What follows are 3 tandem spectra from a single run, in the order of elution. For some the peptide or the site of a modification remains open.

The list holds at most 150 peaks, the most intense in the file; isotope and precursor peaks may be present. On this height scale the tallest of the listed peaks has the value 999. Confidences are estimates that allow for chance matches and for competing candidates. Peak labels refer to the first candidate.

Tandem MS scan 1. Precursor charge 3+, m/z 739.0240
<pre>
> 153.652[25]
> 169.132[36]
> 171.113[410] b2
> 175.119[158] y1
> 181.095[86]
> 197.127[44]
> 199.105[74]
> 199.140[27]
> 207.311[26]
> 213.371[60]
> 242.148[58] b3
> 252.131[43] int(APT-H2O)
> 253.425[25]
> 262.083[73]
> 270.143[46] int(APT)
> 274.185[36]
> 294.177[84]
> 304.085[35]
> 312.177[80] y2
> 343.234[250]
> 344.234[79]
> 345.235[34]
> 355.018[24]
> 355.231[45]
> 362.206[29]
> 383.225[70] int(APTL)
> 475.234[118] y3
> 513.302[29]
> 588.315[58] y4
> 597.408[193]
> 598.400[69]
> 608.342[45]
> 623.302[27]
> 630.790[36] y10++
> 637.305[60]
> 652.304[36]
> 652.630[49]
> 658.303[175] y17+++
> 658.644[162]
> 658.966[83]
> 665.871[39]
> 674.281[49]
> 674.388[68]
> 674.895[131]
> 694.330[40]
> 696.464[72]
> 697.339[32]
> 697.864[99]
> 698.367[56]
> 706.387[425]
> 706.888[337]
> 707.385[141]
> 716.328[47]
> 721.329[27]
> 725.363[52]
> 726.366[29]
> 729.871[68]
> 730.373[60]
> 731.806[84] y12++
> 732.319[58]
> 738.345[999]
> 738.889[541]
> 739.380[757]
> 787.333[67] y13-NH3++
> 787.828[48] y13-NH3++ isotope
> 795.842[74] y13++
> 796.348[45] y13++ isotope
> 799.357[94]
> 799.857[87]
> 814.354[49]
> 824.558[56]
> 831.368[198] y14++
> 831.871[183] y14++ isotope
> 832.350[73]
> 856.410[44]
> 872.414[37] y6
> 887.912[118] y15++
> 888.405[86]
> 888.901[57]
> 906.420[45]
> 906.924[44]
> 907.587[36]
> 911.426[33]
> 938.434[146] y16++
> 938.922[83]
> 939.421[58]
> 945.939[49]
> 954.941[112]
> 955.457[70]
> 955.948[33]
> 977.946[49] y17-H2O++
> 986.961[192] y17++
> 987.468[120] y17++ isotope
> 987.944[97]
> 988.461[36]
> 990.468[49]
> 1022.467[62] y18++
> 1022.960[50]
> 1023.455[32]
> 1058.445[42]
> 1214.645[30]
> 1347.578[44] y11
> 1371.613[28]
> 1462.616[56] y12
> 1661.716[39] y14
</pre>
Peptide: AVAPTLAQDSTTGEM[+15.9949]HLYHR as its M+1 isotope - 0.99
PTMs: oxidation on M15 | Chemical formula: C94H148N28O32S | Explained intensity: 27% | Cleavages seen: 14 of 19 | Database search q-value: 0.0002

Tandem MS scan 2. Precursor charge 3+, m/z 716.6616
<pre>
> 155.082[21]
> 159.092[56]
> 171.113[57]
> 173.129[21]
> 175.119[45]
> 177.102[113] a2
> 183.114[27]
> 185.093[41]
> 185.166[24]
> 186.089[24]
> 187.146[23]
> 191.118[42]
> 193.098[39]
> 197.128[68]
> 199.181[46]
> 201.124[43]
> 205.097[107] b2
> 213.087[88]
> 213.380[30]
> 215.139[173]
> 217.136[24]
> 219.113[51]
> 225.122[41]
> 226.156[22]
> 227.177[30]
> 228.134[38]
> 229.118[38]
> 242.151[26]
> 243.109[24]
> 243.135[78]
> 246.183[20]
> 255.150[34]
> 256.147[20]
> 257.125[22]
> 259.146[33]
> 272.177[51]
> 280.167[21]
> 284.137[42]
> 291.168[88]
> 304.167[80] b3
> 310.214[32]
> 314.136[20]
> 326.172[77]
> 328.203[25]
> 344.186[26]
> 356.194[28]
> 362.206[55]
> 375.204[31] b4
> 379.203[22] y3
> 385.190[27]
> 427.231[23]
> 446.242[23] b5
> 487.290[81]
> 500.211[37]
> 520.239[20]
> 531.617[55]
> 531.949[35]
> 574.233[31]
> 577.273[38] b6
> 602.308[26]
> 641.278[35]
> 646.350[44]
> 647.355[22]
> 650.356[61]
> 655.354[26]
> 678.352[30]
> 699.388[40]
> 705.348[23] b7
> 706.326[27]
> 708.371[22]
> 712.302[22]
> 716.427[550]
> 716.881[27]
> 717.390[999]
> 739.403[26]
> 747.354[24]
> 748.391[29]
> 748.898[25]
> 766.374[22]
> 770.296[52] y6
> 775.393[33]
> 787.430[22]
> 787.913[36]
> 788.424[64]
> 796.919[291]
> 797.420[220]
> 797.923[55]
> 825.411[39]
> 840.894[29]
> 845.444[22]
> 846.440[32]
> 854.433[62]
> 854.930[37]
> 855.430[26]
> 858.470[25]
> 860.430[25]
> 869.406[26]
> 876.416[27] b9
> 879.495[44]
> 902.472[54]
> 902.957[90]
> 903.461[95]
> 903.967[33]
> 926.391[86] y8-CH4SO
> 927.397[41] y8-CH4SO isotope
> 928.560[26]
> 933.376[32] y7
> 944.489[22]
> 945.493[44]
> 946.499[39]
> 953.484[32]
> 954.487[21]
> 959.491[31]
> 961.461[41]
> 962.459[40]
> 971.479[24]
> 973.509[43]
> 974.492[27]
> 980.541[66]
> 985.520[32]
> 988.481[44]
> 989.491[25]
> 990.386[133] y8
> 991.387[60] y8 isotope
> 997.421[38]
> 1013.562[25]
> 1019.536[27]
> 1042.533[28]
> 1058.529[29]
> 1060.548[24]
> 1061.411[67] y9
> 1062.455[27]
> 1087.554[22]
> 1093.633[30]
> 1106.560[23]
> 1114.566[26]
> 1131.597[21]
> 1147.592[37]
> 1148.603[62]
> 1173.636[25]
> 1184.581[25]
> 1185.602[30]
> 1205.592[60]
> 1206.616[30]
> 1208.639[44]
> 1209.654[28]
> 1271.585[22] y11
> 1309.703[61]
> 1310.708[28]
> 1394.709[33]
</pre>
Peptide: GFVAAMQNGPLAGYEM[+15.9949]DTMK as its M+1 isotope - 0.50; else GFVAAMQNGPLAGYEMDTM[+15.9949]K as its M+1 isotope - 0.40

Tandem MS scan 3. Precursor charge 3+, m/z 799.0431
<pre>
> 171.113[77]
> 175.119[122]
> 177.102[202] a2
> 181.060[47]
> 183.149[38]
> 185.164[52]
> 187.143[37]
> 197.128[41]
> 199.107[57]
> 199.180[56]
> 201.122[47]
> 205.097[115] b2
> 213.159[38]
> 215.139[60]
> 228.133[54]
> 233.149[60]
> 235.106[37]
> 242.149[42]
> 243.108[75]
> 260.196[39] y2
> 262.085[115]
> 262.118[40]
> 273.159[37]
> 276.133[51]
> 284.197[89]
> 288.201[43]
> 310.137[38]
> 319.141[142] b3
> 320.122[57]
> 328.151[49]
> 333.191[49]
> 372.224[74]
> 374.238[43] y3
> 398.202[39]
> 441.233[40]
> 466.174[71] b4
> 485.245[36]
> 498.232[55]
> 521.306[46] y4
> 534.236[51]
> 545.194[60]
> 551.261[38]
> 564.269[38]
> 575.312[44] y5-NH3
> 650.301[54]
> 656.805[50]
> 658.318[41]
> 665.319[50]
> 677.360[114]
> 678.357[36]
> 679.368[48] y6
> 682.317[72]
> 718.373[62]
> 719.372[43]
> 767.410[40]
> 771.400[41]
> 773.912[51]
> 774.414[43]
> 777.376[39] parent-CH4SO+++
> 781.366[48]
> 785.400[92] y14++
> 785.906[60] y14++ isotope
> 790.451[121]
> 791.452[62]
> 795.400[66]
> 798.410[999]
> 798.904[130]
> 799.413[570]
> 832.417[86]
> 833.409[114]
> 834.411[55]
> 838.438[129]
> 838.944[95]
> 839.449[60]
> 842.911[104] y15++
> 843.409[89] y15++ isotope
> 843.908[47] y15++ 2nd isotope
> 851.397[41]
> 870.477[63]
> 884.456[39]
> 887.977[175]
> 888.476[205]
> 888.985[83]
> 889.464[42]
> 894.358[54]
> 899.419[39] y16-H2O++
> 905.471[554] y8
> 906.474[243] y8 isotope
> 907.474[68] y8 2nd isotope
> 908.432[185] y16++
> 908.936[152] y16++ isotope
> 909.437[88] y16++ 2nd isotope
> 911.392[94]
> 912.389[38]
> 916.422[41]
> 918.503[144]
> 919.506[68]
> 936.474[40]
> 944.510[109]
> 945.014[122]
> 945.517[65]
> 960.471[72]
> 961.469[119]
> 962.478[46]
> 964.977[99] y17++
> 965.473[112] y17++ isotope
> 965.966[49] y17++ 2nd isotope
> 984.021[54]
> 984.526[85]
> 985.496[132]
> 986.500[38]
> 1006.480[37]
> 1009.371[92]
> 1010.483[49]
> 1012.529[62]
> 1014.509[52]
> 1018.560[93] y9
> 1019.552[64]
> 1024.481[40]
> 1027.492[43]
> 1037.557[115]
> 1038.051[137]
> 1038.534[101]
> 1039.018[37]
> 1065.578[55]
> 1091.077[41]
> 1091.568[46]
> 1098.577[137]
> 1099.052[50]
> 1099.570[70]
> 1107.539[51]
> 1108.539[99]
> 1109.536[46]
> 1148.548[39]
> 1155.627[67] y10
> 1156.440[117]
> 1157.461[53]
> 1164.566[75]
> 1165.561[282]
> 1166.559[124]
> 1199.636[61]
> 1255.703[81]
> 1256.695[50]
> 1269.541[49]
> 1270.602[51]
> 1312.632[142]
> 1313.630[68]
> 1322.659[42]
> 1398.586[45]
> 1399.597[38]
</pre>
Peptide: GFNM[+15.9949]IMDGELDHLPESAFNLK as its M+1 isotope - 0.99
PTMs: oxidation on M4 | Chemical formula: C105H160N26O34S2 | Explained intensity: 23% | Cleavages seen: 13 of 20 | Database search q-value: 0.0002

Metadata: Taxonomy: Maribacter sp. MAR_2009_72. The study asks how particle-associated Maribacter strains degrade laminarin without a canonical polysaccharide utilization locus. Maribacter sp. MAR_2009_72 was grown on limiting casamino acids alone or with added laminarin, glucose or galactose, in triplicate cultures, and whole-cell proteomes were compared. Digestion of the proteins employed trypsin. Spectra from Q Exactive HF, fragmentation method HCD.